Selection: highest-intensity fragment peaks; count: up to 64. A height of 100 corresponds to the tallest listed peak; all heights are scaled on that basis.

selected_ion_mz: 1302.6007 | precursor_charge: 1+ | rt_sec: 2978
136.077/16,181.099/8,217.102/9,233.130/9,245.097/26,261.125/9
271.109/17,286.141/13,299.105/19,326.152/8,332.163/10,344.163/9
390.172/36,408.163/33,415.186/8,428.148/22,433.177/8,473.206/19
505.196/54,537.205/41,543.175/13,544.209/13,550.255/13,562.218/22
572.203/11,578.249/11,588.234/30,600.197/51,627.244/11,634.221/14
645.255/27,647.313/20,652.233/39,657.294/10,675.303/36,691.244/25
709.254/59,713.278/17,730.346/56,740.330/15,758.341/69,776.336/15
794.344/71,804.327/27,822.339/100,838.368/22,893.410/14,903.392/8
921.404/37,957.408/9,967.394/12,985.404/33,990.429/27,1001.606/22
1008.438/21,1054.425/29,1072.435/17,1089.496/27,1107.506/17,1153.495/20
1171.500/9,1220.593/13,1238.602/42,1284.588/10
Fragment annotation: b(2) +M[Oxidation]P = 245.10; b(3) +Y = 408.16; b(4) +E = 537.21; b(5) +D = 652.23; b(6) +G = 709.25; b(7) +I = 822.34; b(8) +Y = 985.40; b(9) +S = 1072.44; b(10) +V = 1171.50; b(2)-CH4SO = 181.10; b(3)-CH4SO = 344.16; b(4)-CH4SO = 473.21; b(5)-CH4SO = 588.23; b(5)-H2O = 634.22; b(6)-CH4SO = 645.26; b(6)-H2O = 691.24; b(7)-CH4SO = 758.34; b(7)-H2O = 804.33; b(8)-CH4SO = 921.40; b(8)-H2O = 967.39; b(9)-CH4SO = 1008.44; b(9)-H2O = 1054.43; b(10)-CH4SO = 1107.51; b(10)-H2O = 1153.50; a(2) = 217.10; a(7) = 794.34; a(8) = 957.41; p-CH4SO = 1238.60; p-H2O = 1284.59; int. DGI = 286.14; int. PYE = 390.17; int. EDGI = 415.19; int. PYED = 505.20; int. PYEDG = 562.22; int. PYEDGI = 675.30; imm(Y) = 136.08
Possible peptides:
1) M[Oxidation]PYEDGIYSVI (confident, 99%)
PTMs: oxidation on M1 | Formula: C59H87N11O20S | Precursor mass error: +6.5 ppm | Intensity explained: 68% | Bonds covered: 9 of 10 | Protein: Lymphocyte antigen 75 (LY75, O60449) | Measured neutral mass: 1301.593 Da | Order not shown by the fragments: M1-P2

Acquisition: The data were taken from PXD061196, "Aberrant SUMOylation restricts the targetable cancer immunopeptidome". The sample was prepared from Homo sapiens. The study asks how aberrant SUMOylation shapes the HLA class-I immunopeptidome of lymphoma and other cancer cells. A panel of lymphoma cell lines was profiled by HLA-I ligandomics, and selected lines were treated with the SUMOylation inhibitor subasumstat (TAK-981), IFN-gamma or both. This deposit holds a single HLA class-I ligand run from one untreated panel cell line. Cells lysed in 1% CHAPS; HLA-A/B/C complexes immunopurified with W6/32 antibody, peptides eluted with 1% TFA, C18 desalted; nano-LC-MS/MS data-dependent acquisition on Orbitrap, unspecific Byonic search with netMHCpan binding assignment. A protease was not used on the sample before the peptides were measured. Instrument and fragmentation method: Q Exactive, HCD.